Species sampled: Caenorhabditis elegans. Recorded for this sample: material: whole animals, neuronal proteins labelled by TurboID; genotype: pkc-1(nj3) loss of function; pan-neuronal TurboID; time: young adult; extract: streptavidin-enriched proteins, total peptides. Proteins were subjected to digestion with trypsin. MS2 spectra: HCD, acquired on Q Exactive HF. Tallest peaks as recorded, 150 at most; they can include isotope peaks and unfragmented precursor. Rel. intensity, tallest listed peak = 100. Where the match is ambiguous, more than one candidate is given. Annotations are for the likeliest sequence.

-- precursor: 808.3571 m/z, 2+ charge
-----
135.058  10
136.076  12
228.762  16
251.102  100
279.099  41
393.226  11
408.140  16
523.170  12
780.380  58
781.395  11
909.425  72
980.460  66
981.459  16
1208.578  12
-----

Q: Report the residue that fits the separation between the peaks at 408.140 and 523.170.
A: Delta = 115.030; match: aspartate (D) (residue mass 115.027).

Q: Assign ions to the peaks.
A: a2 (251.102) | y8 (909.425) | y9 (980.460) | y7 (780.380) | b2 (279.099) | y9 isotope (981.459) | b3 (408.140) | imm Y (136.076) | y11 (1208.578) | b4 (523.170) | y3 (393.226)

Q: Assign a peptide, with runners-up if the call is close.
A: DYEDLAEAMANAFR, very high, 99%

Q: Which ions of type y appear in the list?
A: y3, y7, y8, y9 and y11.

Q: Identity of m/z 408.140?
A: m/z 408.140 is assigned as b3, that is, the first 3 residues (DYE), charge 1+.

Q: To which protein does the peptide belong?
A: V-type proton ATPase catalytic subunit A (vha-13, Q9XW92), residues 589 to 602.